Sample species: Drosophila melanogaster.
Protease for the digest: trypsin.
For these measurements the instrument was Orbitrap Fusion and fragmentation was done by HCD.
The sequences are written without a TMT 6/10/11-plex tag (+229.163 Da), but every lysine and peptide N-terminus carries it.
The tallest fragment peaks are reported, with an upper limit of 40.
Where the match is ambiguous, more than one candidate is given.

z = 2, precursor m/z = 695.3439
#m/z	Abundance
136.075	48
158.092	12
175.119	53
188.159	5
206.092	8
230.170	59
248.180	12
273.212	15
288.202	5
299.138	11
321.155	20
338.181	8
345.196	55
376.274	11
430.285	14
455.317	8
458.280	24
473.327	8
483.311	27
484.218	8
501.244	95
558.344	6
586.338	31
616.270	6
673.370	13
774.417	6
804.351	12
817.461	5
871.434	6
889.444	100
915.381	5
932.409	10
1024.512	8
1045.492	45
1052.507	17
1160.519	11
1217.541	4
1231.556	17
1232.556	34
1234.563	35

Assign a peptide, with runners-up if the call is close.
DIQSTDYYR [confident, 99%]

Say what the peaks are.
175.119 -> y1 | 338.181 -> y2 | 501.244 -> y3 | 616.270 -> y4 | 804.351 -> y6 | 932.409 -> y7 | 1045.492 -> y8 | 345.196 -> b1 | 458.280 -> b2 | 586.338 -> b3 | 673.370 -> b4 | 774.417 -> b5 | 889.444 -> b6 | 1052.507 -> b7 | 158.092 -> y1-NH3 | 321.155 -> y2-NH3 | 484.218 -> y3-NH3 | 915.381 -> y7-NH3 | 871.434 -> b6-H2O | 430.285 -> a2 | 558.344 -> a3 | 1024.512 -> a7 | 136.075 -> Imm-Y | 230.170 -> intact tag